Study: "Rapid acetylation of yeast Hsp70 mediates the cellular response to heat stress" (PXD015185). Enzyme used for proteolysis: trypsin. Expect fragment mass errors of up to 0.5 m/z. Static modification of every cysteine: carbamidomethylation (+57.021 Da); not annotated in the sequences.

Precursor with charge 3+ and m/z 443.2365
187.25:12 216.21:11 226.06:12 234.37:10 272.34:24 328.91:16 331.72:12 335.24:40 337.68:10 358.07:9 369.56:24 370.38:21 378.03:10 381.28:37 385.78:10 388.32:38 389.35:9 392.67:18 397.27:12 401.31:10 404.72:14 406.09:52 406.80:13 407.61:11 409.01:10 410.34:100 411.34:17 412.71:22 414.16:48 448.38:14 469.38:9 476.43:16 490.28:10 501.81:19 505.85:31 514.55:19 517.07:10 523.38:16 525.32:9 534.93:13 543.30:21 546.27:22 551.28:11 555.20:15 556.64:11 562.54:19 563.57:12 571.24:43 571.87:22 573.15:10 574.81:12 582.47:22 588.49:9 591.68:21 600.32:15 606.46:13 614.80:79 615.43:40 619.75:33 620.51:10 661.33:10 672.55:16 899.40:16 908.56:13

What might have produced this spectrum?
1. VSNKENLHATSK: 99%

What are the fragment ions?
y11 3+ = 410.34, y11 2+ = 614.80, y4 = 406.09, y10 2+ = 571.24, y3 = 335.24, y10 3+ = 381.28, y5 2+ = 272.34, y5 = 543.30, y9 2+ = 514.55, y8 = 899.40, y6 2+ = 328.91, b2 = 187.25, y7 2+ = 385.78, y5-H2O = 525.32

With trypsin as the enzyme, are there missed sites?
Uncut after K4; total 1.